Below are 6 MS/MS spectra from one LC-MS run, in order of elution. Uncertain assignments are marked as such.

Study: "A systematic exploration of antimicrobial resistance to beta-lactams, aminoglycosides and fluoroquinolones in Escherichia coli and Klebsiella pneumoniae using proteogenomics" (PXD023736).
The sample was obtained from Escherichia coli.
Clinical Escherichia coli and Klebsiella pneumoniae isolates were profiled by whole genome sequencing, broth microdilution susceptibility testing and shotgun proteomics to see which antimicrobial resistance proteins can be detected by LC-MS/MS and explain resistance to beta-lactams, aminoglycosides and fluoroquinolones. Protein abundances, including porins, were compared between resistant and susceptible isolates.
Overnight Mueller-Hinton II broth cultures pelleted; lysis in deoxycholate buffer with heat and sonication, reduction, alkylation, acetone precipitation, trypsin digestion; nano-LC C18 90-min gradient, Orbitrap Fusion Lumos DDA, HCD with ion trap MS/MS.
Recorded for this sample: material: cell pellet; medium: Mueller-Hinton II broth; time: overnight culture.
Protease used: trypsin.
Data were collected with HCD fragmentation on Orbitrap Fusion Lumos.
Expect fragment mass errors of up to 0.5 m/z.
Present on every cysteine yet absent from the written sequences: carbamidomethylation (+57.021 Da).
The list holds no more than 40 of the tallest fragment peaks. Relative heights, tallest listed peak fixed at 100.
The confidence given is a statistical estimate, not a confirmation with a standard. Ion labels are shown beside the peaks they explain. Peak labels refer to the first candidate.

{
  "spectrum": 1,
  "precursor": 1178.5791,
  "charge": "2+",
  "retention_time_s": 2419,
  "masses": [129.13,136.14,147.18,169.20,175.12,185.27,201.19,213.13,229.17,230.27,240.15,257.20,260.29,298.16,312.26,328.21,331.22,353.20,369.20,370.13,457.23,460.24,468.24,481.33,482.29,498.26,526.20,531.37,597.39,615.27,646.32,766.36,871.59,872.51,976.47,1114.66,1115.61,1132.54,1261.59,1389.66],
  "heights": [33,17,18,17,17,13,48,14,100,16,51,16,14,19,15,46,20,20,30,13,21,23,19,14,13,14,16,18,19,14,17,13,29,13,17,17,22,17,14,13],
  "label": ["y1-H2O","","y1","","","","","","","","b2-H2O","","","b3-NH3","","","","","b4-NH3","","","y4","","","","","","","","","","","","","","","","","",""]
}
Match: EKGAQN(+0.98)GCIIAGDNPDAALALEK [speculative, 35%]; alternatively KLNDDRHYTAADGSEISLHGR at M+1 [speculative, 15%]

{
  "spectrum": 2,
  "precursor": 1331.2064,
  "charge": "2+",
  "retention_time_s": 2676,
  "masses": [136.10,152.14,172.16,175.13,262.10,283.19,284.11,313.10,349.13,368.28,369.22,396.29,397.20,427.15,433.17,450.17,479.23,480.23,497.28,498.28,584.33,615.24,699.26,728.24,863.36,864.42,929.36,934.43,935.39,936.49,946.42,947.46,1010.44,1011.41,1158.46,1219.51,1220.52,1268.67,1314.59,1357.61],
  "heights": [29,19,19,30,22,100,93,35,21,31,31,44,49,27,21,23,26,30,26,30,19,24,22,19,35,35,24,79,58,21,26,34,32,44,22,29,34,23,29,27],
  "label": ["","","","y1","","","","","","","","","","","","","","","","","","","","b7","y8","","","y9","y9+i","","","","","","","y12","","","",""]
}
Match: KLGLTNTTFQTVHGLDAPGQFSTAR at M+1 [tentative, 45%]; alternatively KLGLTNTTFQTVHGLDAPGQ(+0.98)FSTAR [speculative, 5%]
The extra dalton could be deamidation or an isotope peak.

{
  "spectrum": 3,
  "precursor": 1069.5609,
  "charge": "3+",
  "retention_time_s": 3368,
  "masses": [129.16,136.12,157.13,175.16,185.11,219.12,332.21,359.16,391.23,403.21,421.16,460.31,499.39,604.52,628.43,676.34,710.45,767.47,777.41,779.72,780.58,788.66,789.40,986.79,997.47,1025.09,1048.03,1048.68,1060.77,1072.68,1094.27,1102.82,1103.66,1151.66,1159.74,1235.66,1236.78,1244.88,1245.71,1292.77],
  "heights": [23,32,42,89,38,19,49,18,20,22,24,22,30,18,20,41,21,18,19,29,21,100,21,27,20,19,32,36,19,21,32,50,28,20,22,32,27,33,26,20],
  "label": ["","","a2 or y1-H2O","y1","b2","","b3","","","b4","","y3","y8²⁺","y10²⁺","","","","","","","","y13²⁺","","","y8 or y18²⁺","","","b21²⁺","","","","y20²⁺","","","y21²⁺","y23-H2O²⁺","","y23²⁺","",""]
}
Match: AIM(+15.99)ASDLGLNPNSAGSDIRVPLPPLTEERR at M+1 [good, 85%]
Theoretical neutral mass: 3204.6561 Da
Residues whose order the peaks leave open: A1-I2, S5-L7, G8-L9, P11-D17, I18-V20, P23-E27, E28-R29

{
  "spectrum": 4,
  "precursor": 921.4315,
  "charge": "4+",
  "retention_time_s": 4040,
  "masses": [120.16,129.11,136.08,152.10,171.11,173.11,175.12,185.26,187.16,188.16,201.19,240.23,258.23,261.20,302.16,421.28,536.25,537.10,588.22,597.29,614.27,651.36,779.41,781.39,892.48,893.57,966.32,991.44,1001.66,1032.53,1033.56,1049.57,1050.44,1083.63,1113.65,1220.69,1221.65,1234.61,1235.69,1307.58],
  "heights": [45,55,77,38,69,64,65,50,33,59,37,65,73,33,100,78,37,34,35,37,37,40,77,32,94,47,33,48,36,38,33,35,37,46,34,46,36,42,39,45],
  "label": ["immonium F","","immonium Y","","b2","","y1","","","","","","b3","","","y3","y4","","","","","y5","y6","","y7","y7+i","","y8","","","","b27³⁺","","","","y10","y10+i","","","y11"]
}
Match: IGSLGM(+15.99)DVYENERDLFFEDKSNDVIQDDVFR at M+1 [fair, 80%]; alternatively IGSLGM(+15.99)DVYEN(+0.98)ERDLFFEDKSNDVIQDDVFR [speculative, 5%]
The extra dalton could be deamidation or an isotope peak.

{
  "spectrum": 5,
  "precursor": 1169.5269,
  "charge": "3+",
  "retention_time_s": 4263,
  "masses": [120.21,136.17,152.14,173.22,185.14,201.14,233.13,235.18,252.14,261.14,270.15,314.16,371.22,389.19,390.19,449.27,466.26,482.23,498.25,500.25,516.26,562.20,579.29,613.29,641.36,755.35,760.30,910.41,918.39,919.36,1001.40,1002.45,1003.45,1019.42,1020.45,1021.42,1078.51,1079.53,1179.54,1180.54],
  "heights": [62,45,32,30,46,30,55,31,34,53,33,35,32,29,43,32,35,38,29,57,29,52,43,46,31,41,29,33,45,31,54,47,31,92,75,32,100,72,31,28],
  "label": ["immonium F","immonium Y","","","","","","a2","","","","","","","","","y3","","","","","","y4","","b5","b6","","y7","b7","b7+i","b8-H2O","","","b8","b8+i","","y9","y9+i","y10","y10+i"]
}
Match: DFIQHNYTPYEGDESFLAEATPATTELW(+3.99)EK [tentative, 40%]

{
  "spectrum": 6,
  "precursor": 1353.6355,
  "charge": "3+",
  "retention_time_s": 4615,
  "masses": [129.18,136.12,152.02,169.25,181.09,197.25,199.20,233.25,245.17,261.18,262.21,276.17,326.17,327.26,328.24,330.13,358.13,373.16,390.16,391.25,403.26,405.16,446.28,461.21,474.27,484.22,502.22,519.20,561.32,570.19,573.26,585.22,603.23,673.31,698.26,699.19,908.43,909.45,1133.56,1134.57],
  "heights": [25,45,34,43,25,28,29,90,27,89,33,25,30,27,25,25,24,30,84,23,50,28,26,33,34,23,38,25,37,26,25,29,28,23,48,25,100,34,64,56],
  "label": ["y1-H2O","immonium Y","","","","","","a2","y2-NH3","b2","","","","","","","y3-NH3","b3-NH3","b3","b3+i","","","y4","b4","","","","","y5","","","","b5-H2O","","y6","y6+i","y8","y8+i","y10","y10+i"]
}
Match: M(+15.99)IEACDENTIGVVPTFGVTYTGNYEFPQPLHDALDK at M+1 [fair, 65%]; alternatively M(+15.99)IEACDENTIGVVPTFGVTYTGNYEFPQ(+0.98)PLHDALDK [speculative, 10%]